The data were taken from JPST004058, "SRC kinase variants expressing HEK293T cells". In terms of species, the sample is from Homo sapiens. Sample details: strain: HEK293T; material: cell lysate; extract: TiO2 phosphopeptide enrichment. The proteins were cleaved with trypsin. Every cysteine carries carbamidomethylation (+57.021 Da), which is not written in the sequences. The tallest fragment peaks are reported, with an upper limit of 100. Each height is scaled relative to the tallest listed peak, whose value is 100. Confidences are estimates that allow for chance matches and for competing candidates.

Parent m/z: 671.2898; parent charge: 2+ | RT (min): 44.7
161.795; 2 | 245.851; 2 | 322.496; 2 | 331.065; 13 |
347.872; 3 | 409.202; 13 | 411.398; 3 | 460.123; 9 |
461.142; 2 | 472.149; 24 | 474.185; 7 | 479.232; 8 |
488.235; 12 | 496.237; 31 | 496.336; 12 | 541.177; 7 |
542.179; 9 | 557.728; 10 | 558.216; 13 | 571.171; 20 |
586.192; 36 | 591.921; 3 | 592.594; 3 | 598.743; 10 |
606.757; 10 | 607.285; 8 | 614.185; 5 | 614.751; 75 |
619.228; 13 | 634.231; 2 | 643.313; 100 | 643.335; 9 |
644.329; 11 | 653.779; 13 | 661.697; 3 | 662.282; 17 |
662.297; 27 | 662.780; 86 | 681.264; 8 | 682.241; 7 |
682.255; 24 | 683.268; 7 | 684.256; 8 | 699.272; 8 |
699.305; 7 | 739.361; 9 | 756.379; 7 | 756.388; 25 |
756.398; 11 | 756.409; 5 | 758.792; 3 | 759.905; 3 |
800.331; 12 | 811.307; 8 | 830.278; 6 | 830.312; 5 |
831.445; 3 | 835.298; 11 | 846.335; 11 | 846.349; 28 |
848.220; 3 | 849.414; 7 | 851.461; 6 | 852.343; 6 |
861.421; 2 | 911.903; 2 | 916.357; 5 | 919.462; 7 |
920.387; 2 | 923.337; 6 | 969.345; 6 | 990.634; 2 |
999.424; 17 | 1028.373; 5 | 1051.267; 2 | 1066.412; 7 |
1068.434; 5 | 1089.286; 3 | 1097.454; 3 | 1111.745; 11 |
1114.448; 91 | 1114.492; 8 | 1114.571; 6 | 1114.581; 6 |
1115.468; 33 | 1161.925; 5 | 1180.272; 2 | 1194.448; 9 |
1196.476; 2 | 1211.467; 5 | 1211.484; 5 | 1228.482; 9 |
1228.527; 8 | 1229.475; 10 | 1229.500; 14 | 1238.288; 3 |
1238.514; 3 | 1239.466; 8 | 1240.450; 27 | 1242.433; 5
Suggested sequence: LNDY(ph)IFSFDK
Reliability: very strong
Other possibilities: n/a
Mods: phosphorylation on Y4; Calculated monoisotopic mass: 1340.5690 Da; Mass error: -2.9 ppm; Share of listed intensity explained: 52%; Bond coverage: 7 of 9; Species: Homo sapiens; Measured neutral mass: 1340.565 Da
Peak identities:
ion	m/z
y3	409.202
internal DY(ph)I	472.149
y4	496.237
y8^2+	557.728
b4	586.192
y9^2+	614.751
y5	643.313
precursor-H2O^2+	662.282
precursor-NH3^2+	662.780
b5-H2O	681.264
b5-NH3	682.255
b5	699.272
y6-NH3	739.361
y6	756.388
b6	846.349
b7-NH3	916.357
y7	999.424
y8	1114.448
y9-NH3	1211.467
y9	1228.482
y9 M+1	1229.475